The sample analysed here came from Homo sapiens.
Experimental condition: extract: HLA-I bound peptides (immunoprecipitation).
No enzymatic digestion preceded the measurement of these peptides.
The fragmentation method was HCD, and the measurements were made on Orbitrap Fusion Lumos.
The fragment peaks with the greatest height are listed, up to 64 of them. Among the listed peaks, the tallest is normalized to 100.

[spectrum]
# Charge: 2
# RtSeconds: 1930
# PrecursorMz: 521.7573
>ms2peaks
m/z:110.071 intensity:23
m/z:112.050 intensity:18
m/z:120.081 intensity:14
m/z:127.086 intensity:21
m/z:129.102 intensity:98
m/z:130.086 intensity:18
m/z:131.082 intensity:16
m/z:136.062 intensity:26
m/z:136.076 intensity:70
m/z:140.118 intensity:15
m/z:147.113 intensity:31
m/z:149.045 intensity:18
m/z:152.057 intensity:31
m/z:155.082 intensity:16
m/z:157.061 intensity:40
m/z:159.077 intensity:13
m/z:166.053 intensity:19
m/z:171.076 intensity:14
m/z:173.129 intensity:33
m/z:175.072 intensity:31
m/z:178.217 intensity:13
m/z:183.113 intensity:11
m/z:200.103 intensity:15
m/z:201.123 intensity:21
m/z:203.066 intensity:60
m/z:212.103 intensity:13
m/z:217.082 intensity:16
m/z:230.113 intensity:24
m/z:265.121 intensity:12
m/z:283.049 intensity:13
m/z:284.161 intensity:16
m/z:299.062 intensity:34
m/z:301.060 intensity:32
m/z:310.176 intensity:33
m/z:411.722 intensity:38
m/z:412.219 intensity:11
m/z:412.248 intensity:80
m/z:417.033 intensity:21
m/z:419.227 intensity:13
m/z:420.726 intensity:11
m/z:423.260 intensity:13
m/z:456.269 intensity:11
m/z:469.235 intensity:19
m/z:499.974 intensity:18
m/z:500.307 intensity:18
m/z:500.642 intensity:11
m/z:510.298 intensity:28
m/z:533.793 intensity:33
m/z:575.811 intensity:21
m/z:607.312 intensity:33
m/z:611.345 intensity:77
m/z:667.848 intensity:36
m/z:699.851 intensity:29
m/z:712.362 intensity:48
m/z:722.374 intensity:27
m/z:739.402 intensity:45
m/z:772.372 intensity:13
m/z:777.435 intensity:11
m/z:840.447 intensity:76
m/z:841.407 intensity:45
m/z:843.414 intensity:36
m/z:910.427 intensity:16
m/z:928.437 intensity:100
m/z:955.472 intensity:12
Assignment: SDTQTSLYK
Chance of being right: 99%
Mods: none | Elemental formula: C44H71N11O18 | Calculated monoisotopic mass: 1041.4979 Da | Mass error: +2.1 ppm | Bond coverage: 8 of 8 | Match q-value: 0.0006 | Protein match: Hydroxymethylglutaryl-CoA synthase, mitochondrial (HMGCS2, P54868) | Organism: Homo sapiens | Neutral mass: 1041.500 Da | Residues whose order the peaks leave open: none
Ions assigned: 129.10 -> y1-H2O | 130.09 -> y1-NH3 | 136.08 -> Y immonium | 147.11 -> y1 | 175.07 -> a2 | 203.07 -> b2 | 310.18 -> y2 | 411.72 -> y7-H2O^2 | 420.73 -> y7^2 | 423.26 -> y3 | 469.24 -> y8-H2O^2 | 510.30 -> y4 | 611.35 -> y5 | 722.37 -> y6-NH3 | 739.40 -> y6 | 840.45 -> y7 | 955.47 -> y8